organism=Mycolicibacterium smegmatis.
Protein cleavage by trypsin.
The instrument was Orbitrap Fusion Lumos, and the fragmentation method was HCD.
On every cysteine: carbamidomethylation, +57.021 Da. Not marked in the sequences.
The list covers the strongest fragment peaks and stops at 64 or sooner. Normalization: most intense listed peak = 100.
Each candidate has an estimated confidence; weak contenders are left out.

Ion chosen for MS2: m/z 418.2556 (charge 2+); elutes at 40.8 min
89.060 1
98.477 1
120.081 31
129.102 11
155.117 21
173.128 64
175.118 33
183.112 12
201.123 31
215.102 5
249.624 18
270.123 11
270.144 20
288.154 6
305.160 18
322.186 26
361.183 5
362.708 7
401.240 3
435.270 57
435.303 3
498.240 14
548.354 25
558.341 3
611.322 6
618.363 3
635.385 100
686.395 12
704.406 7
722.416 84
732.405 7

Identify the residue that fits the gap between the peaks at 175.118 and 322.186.
They sit 147.068 apart, and that matches phenylalanine (F) (residue mass 147.068).

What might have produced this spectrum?
LSSLLFR
Confidence: 99%
Not ruled out: nothing close

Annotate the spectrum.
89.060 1 unassigned
98.477 1 unassigned
120.081 31 imm F
129.102 11 unassigned
155.117 21 unassigned
173.128 64 a2
175.118 33 y1
183.112 12 b2-H2O
201.123 31 b2
215.102 5 unassigned
249.624 18 unassigned
270.123 11 unassigned
270.144 20 b3-H2O
288.154 6 b3
305.160 18 y2-NH3
322.186 26 y2
361.183 5 unassigned
362.708 7 unassigned
401.240 3 b4
435.270 57 y3
435.303 3 unassigned
498.240 14 unassigned
548.354 25 y4
558.341 3 unassigned
611.322 6 unassigned
618.363 3 y5-NH3
635.385 100 y5
686.395 12 unassigned
704.406 7 y6-H2O
722.416 84 y6
732.405 7 unassigned

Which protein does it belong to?
DUF6542 domain-containing protein (MSMEI_5086, I7FJM2), residues 178 to 184 (not unique: other genes encoding it, 1).

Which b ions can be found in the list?
b2, b3 and b4.